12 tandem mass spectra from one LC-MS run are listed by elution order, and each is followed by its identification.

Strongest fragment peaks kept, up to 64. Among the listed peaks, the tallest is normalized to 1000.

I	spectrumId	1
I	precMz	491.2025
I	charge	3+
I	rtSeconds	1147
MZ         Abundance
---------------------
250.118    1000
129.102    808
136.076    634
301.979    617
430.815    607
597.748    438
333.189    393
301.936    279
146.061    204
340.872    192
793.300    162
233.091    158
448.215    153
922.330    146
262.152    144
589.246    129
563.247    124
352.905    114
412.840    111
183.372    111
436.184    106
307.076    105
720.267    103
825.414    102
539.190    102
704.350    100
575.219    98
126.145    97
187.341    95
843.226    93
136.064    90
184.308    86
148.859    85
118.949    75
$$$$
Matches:
* NYGSKEDDDDASR	confident
Annotated peaks: 136.076 = immonium Y, 250.118 = a2, 262.152 = y2, 333.189 = y3, 448.215 = y4, 563.247 = y5, 597.748 = y11(2+), 793.300 = y7, 922.330 = y8

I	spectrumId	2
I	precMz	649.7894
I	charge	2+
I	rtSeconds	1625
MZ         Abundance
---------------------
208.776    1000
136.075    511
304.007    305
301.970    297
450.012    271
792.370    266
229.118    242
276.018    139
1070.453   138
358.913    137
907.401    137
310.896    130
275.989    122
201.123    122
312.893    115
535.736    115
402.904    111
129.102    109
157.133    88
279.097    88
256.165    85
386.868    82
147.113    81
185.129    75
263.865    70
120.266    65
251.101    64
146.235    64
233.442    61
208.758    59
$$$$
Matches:
* LDYDGSEDEKK	probable
Annotated peaks: 129.102 = y1-18, 136.075 = immonium Y, 147.113 = y1, 201.123 = a2, 229.118 = b2, 535.736 = y9(2+), 792.370 = y7, 907.401 = y8, 1070.453 = y9

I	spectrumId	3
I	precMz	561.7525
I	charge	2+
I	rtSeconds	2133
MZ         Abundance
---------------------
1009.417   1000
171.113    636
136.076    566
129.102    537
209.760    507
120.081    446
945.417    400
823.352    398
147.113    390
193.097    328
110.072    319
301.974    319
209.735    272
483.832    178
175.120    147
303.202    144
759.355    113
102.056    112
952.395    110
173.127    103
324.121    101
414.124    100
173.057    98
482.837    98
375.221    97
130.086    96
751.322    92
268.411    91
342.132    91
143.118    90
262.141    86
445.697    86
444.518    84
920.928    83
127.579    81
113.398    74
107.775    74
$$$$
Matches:
* IGEGDEM(ox)IDK	confident
Annotated peaks: 102.056 = immonium E, 129.102 = y1-18, 130.086 = y1-17, 143.118 = a2, 147.113 = y1, 171.113 = b2, 262.141 = y2, 375.221 = y3, 759.355 = y7-64, 823.352 = y7, 945.417 = y9-64, 952.395 = y8, 1009.417 = y9

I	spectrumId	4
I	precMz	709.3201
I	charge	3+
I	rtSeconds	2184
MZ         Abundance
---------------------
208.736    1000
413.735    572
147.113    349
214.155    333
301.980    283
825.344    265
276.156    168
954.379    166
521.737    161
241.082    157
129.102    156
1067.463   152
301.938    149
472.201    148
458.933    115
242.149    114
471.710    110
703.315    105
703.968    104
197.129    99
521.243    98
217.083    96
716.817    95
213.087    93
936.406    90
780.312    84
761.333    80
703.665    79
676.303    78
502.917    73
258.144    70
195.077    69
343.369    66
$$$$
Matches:
* QLADHEHEVLEM(ox)NSNSEK	probable
Annotated peaks: 129.102 = y1-18, 147.113 = y1, 214.155 = a2, 217.083 = SE internal, 242.149 = b2, 258.144 = y2-18, 276.156 = y2, 471.710 = b8-18(2+), 472.201 = b8-17(2+), 521.243 = b9-18(2+), 521.737 = b9-17(2+), 676.303 = b6-18, 703.315 = p-18(3+), 716.817 = y12(2+), 825.344 = y7, 954.379 = y8, 1067.463 = y9

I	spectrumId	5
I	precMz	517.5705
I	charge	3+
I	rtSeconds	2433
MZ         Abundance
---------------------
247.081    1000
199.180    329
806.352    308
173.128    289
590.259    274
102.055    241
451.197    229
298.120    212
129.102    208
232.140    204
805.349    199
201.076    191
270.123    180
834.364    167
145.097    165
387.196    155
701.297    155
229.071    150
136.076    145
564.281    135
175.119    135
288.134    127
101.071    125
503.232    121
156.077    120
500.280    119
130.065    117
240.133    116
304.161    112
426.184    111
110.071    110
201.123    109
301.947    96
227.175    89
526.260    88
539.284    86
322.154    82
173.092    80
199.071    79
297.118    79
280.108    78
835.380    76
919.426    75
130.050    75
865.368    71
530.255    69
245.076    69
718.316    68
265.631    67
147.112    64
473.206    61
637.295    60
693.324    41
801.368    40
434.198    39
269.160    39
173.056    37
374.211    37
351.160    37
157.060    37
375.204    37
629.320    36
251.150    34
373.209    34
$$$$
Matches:
* EKGEIEGDELEM(ox)R	probable
Annotated peaks: 102.055 = a1, 175.119 = y1, 240.133 = b2-18, 322.154 = y2, 387.196 = y3-64, 451.197 = y3, 500.280 = y4-64, 539.284 = b5-18, 564.281 = y4, 693.324 = y5, 865.368 = y7

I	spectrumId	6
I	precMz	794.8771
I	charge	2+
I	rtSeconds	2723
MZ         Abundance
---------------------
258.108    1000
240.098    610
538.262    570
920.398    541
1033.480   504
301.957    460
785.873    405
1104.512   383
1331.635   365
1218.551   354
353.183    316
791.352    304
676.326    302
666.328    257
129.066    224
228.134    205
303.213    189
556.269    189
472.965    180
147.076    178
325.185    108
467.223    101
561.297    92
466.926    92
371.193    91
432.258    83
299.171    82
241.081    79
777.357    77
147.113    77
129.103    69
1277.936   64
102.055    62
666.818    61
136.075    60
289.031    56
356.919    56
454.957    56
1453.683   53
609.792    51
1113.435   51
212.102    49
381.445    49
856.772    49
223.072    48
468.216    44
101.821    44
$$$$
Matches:
* EQLNALEDDEERK	confident
Annotated peaks: 102.055 = a1, 129.103 = y1-18, 147.113 = y1, 228.134 = LN internal, 240.098 = b2-18, 241.081 = b2-17, 258.108 = b2, 299.171 = LNA internal, 303.213 = y2, 353.183 = b3-18, 371.193 = b3, 432.258 = y3, 467.223 = b4-18, 468.216 = b4-17, 538.262 = b5-18, 556.269 = b5, 561.297 = y4, 609.792 = y10(2+), 666.328 = y11(2+), 676.326 = y5, 785.873 = p-18(2+), 791.352 = y6, 920.398 = y7, 1033.480 = y8, 1104.512 = y9, 1218.551 = y10, 1331.635 = y11

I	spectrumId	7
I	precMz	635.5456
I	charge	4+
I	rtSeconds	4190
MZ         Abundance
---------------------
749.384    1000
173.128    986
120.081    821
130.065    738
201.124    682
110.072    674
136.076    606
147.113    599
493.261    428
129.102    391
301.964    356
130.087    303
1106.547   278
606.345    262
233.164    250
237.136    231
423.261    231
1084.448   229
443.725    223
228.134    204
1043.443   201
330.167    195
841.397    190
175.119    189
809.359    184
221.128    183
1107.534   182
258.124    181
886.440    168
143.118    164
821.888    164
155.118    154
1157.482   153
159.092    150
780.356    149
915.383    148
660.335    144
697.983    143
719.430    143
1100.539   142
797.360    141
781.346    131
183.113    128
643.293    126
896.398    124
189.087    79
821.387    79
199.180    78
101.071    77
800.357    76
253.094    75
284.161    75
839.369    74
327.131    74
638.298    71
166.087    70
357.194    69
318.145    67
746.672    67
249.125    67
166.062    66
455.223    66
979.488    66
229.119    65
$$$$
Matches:
* LSTFYHDC(cam)QSTVDVHPNDYIK	confident
Annotated peaks: 101.071 = immonium Q, 110.072 = immonium H, 120.081 = immonium F, 129.102 = y1-18, 130.087 = y1-17, 136.076 = immonium Y, 147.113 = y1, 173.128 = a2, 183.113 = b2-18, 189.087 = ST internal, 201.124 = b2, 221.128 = TF-28 internal, 237.136 = VH internal, 249.125 = TF internal, 253.094 = HD internal, 284.161 = b3-18, 327.131 = PND internal, 423.261 = y3, 443.725 = y7(2+), 493.261 = y8(2+), 643.293 = y16(3+), 746.672 = y18(3+), 749.384 = y6, 780.356 = y19(3+), 809.359 = y20(3+), 886.440 = y7, 1100.539 = y9

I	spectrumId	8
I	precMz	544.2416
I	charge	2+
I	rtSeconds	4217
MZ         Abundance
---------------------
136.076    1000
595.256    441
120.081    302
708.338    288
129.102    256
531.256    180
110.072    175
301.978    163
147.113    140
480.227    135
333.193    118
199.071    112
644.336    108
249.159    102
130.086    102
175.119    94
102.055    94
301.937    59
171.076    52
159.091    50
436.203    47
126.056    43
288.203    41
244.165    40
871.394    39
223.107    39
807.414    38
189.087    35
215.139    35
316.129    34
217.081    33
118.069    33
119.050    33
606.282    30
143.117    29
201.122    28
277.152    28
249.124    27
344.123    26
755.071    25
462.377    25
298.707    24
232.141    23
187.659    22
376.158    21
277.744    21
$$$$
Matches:
* ESYLDM(ox)WK	confident
Annotated peaks: 102.055 = a1, 129.102 = y1-18, 130.086 = y1-17, 136.076 = immonium Y, 147.113 = y1, 159.091 = immonium W, 189.087 = a2, 199.071 = b2-18, 217.081 = b2, 249.159 = YL-28 internal, 277.152 = YL internal, 333.193 = y2, 436.203 = y6(2+), 480.227 = y3, 531.256 = y4-64, 595.256 = y4, 644.336 = y5-64, 708.338 = y5, 871.394 = y6

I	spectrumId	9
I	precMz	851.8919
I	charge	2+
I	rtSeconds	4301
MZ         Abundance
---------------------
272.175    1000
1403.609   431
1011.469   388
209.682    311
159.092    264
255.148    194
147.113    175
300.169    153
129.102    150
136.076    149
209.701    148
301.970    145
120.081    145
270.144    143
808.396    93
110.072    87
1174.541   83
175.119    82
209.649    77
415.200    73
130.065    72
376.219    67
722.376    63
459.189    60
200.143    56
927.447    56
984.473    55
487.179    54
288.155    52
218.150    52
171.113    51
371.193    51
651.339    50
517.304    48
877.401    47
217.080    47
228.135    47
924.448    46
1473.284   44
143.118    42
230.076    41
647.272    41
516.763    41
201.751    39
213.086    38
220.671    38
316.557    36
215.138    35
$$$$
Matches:
* WIDNYSSDAFQASAK	confident
Annotated peaks: 120.081 = immonium F, 129.102 = y1-18, 136.076 = immonium Y, 147.113 = y1, 159.092 = immonium W, 218.150 = y2, 230.076 = DN internal, 272.175 = a2, 288.155 = y3-17, 300.169 = b2, 376.219 = y4, 415.200 = b3, 651.339 = y6, 722.376 = y7, 924.448 = y9, 1011.469 = y10, 1174.541 = y11, 1403.609 = y13

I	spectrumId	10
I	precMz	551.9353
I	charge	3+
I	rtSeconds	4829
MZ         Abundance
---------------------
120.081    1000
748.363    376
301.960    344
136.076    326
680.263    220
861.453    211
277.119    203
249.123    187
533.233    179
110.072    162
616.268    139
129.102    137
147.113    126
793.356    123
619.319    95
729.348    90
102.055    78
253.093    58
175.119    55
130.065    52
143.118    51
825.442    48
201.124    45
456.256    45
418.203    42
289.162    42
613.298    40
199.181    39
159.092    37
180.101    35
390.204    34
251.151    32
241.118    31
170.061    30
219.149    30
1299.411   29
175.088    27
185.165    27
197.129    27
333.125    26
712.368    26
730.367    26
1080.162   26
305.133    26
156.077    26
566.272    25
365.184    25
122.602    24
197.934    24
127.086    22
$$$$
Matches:
* ARDLYEILM(ox)DENR	confident
Annotated peaks: 102.055 = immonium E, 136.076 = immonium Y, 175.119 = y1, 289.162 = y2, 418.203 = y3, 456.256 = b4, 533.233 = y4, 616.268 = y5-64, 619.319 = b5, 680.263 = y5, 729.348 = y6-64, 748.363 = b6, 793.356 = y6, 861.453 = b7

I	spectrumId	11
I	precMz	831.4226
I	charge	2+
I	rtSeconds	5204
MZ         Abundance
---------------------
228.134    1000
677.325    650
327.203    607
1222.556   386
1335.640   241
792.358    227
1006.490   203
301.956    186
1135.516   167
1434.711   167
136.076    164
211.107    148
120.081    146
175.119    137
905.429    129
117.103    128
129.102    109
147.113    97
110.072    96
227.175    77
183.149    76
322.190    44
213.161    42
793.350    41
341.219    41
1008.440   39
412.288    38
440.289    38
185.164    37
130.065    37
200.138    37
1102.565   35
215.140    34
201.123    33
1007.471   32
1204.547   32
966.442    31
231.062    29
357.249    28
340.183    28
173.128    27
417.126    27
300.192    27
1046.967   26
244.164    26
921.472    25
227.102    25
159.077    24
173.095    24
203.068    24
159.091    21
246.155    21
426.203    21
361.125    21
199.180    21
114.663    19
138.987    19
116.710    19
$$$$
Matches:
* VQVLSETIDPEEFR	confident
Annotated peaks: 120.081 = immonium F, 173.128 = LS-28 internal, 175.119 = y1, 185.164 = VL-28 internal, 200.138 = a2, 201.123 = LS internal, 211.107 = b2-17, 213.161 = VL internal, 215.140 = TI internal, 227.102 = PE internal, 228.134 = b2, 300.192 = VLS internal, 322.190 = y2, 327.203 = b3, 341.219 = QVL internal, 440.289 = b4, 677.325 = y5, 792.358 = y6, 905.429 = y7, 1006.490 = y8, 1135.516 = y9, 1204.547 = y10-18, 1222.556 = y10, 1335.640 = y11, 1434.711 = y12

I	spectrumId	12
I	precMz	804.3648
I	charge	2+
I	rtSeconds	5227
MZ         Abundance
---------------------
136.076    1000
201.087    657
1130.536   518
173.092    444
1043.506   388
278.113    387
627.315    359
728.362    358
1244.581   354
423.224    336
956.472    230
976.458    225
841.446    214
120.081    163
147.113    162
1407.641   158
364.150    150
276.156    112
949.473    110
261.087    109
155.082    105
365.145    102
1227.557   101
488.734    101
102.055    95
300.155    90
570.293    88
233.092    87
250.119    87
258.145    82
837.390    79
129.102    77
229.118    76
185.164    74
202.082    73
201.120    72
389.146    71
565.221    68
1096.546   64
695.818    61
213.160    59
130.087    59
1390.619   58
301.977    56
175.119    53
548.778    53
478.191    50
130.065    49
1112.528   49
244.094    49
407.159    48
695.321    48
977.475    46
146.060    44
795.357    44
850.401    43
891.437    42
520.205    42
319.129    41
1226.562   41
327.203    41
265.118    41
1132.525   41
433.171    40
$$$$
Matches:
* AEYNSSDLTGFFEK	confident
Annotated peaks: 102.055 = immonium E, 120.081 = immonium F, 129.102 = y1-18, 130.087 = y1-17, 136.076 = immonium Y, 147.113 = y1, 173.092 = a2, 201.087 = b2, 202.082 = NS internal, 229.118 = DL internal, 250.119 = YN-28 internal, 258.145 = y2-18, 276.156 = y2, 278.113 = YN internal, 364.150 = b3, 365.145 = YNS internal, 389.146 = EYN-18 internal, 407.159 = EYN internal, 423.224 = y3, 478.191 = b4, 565.221 = b5, 570.293 = y4, 627.315 = y5, 695.321 = y12-18(2+), 695.818 = y12-17(2+), 728.362 = y6, 795.357 = p-18(2+), 841.446 = y7, 956.472 = y8, 1043.506 = y9, 1112.528 = y10-18, 1130.536 = y10, 1226.562 = y11-18, 1227.557 = y11-17, 1244.581 = y11, 1390.619 = y12-17, 1407.641 = y12

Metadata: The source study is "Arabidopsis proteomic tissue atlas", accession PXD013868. Organism of origin: Arabidopsis thaliana. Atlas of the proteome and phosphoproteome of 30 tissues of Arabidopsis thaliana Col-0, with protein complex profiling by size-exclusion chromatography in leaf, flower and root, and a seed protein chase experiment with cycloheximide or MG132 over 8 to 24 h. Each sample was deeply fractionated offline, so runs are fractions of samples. Experimental condition: strain: Columbia-0; genotype: wild type. Protein cleavage by trypsin. The peptide ions were fragmented by HCD; the mass spectrometer was Q Exactive HF.